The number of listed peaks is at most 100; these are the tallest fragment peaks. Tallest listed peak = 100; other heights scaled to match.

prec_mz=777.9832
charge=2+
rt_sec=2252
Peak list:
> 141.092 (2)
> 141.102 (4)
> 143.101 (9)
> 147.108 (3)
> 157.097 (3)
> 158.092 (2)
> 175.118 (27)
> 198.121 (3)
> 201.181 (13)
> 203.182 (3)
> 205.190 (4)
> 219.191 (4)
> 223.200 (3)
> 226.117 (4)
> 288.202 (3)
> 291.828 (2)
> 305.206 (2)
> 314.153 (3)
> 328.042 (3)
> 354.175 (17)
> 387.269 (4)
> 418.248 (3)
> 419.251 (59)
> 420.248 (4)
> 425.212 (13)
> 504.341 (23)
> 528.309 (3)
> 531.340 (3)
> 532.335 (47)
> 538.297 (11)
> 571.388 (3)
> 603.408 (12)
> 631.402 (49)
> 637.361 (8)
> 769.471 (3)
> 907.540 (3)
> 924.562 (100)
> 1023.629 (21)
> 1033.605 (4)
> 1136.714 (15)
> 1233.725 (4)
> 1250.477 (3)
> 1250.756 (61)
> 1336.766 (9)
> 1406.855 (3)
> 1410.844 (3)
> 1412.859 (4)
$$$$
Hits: unidentified
Neutral mass: 1553.952 Da

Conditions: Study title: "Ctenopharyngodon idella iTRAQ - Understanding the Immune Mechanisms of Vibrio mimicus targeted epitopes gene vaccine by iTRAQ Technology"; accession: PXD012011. The sample comes from Ctenopharyngodon idella. Enzymatic digestion was performed using trypsin. These spectra were measured on Q Exactive.